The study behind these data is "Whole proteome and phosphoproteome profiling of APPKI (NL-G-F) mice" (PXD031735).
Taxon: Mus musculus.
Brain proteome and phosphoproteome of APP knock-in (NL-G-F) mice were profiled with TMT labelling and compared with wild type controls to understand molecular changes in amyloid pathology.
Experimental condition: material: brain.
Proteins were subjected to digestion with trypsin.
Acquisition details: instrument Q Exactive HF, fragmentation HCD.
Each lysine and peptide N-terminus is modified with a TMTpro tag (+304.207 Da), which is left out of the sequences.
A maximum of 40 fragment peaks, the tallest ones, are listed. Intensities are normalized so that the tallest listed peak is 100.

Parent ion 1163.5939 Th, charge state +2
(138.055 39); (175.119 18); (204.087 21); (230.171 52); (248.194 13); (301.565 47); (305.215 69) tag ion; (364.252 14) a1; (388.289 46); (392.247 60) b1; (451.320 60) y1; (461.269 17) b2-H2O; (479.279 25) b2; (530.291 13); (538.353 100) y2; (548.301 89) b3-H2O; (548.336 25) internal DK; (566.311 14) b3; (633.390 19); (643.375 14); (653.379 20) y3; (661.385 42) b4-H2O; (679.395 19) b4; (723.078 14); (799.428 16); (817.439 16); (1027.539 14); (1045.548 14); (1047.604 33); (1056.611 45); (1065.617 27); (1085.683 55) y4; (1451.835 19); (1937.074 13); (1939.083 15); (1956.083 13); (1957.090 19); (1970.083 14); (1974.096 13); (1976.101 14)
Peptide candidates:
1. SSSIS(+79.97)S(+79.97)IDKDSK - 99%
Calculated mass: 2325.1688 Da
Precursor mass error: +1.9 ppm
Matched intensity: 51%
Bonds covered: 8 of 11
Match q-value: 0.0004
From protein: Syntaxin-binding protein 5-like (Stxbp5l, Q5DQR4)
Location: 817-828
Species: Mus musculus